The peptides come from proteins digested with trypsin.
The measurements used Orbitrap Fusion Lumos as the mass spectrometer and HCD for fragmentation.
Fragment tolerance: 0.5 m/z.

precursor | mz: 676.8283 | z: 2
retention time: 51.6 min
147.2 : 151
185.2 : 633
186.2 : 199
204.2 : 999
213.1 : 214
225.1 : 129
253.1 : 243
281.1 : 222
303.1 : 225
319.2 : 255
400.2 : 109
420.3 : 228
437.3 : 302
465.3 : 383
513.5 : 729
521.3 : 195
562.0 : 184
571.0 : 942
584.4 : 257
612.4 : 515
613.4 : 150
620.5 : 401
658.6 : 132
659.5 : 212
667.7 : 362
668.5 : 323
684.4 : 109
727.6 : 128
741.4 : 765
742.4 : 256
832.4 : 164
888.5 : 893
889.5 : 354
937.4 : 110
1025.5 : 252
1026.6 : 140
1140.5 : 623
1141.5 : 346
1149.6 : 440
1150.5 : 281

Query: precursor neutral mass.
It is 1351.642 Da, since (m/z − 1.00728) × 2 gives that value.

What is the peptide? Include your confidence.
LVDHFGYTTDGK
Assignment confidence: very strong, 99%

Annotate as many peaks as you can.
147.2 (y(1)), 185.2 (a(2)), 204.2 (y(2)), 213.1 (b(2)), 319.2 (y(3)), 420.3 (y(4)), 437.3 (a(4)), 465.3 (b(4)), 513.5 (y(9)++), 521.3 (y(5)), 562.0 (y(10)-H2O++), 571.0 (y(10)++), 584.4 (a(5)), 612.4 (b(5)), 613.4 (b(5) isotope), 620.5 (y(11)++), 667.7 (parent-H2O++), 684.4 (y(6)), 741.4 (y(7)), 742.4 (y(7) isotope), 832.4 (b(7)), 888.5 (y(8)), 889.5 (y(8) isotope), 1025.5 (y(9)), 1026.6 (y(9) isotope), 1140.5 (y(10)), 1141.5 (y(10) isotope), 1149.6 (b(10)), 1150.5 (b(10) isotope)

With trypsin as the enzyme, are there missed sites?
No missed cleavages.